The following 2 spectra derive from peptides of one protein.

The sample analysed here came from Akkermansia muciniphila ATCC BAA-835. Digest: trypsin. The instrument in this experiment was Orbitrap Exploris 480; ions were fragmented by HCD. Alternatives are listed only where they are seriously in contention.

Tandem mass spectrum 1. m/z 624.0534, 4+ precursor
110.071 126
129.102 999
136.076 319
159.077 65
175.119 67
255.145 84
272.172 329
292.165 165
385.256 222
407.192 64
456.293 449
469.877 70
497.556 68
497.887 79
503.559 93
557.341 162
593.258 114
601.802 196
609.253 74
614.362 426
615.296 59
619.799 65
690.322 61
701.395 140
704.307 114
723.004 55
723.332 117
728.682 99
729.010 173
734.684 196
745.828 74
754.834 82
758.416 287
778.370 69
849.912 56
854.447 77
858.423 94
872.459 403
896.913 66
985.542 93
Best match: YKDADGKNQFCHTLNGSGTALPR
Reliability: firm, 98%
Lower-ranked matches: nothing close
Peak assignments: 110.071 imm(H), 136.076 imm(Y), 159.077 internal GT, 175.119 y1, 255.145 y2-NH3, 272.172 y2, 292.165 b2, 385.256 y3, 407.192 b3, 456.293 y4, 469.877 b12+++, 503.559 b13+++, 557.341 y5, 593.258 b5, 614.362 y6, 619.799 parent-NH3++++, 701.395 y7, 704.307 b12++, 734.684 y21+++, 745.828 b13-H2O++, 754.834 b13++, 758.416 y8, 778.370 b7, 849.912 y16-NH3++, 854.447 y9-H2O, 858.423 y16++, 872.459 y9, 896.913 b16++, 985.542 y10

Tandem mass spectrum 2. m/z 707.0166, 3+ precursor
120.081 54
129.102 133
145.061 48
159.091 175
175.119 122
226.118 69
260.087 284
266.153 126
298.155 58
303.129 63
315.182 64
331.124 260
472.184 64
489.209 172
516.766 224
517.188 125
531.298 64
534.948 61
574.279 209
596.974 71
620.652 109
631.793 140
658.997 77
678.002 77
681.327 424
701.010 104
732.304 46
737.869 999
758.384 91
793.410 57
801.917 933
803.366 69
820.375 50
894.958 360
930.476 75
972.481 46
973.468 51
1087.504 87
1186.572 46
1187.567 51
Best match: SGDAWKLVDDVLACDEARR
Reliability: firm, 99%
Lower-ranked matches: nothing close
Peak assignments: 145.061 b2, 159.091 imm(W), 175.119 y1, 260.087 b3, 266.153 y4++, 303.129 a4, 315.182 internal WK, 331.124 b4, 516.766 y9++, 531.298 y4, 574.279 y10++, 620.652 y16+++, 631.793 y11++, 658.997 y17+++, 678.002 y18+++, 681.327 y12++, 701.010 parent-H2O+++, 732.304 y6-NH3, 737.869 y13++, 758.384 b7, 793.410 y14-NH3++, 801.917 y14++, 820.375 y7, 894.958 y15++, 930.476 y16++, 972.481 b9, 1087.504 b10, 1186.572 b11, 1187.567 b11 M+1

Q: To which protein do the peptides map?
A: Serine--tRNA ligase (serS, B2UPP6).

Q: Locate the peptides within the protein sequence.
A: SGDAWKLVDDVLACDEARR (22-40), YKDADGKNQFCHTLNGSGTALPR (368-390).

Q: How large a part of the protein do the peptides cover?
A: They account for 42 of the protein's 426 residues (10%).